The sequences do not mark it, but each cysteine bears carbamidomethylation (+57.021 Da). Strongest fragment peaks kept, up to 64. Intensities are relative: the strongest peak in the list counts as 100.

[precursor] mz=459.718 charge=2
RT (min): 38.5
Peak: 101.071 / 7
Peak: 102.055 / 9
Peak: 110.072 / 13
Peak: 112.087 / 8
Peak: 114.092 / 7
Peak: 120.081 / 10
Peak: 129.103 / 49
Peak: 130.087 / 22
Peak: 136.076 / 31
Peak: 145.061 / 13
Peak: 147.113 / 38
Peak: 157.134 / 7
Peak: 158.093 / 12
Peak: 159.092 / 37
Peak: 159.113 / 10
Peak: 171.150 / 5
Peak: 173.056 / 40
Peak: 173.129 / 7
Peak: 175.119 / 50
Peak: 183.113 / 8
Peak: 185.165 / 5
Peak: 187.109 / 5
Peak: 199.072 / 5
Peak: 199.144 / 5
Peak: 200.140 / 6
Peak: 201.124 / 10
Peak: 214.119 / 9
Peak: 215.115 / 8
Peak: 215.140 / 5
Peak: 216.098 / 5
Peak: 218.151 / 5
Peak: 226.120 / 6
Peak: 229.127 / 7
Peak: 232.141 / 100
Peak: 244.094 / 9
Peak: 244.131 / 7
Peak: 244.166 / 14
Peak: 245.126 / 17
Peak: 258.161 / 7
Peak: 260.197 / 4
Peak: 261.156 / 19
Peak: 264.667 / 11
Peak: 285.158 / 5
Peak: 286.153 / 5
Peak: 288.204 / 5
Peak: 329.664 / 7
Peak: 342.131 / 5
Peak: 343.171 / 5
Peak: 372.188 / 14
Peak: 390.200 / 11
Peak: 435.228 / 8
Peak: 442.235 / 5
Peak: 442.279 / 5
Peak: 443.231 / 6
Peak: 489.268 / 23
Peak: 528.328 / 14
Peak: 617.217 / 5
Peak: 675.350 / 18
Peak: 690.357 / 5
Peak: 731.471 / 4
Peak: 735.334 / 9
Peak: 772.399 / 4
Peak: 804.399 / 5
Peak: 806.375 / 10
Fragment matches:
- immonium E, 102.06
- y1-H2O, 129.10
- y1-NH3, 130.09
- a2, 145.06
- y1, 147.11
- immonium W, 159.09
- b2, 173.06
- a3, 216.10
- b3, 244.09
- y2-NH3, 244.13
- y2, 261.16
- y5-NH3^2, 329.66
- y3-H2O, 372.19
- y3, 390.20
- y4, 489.27
- y5, 675.35
Proposed peptide: DGAWVENK [very high]
Mods: none
Formula: C40H59N11O14
Calculated monoisotopic mass: 917.4243 Da
Cleavages seen: 6 of 7
Precursor neutral mass: 917.421 Da
Residues whose order the peaks leave open: D1-G2

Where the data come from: The origin of the sample is Bombyx mori. Sample details: material: whole animal; time: pupa, day 3 post-pupation; stage: pupa. Proteins were cut into peptides with trypsin. For these measurements the instrument was Orbitrap Exploris 480 and fragmentation was done by HCD.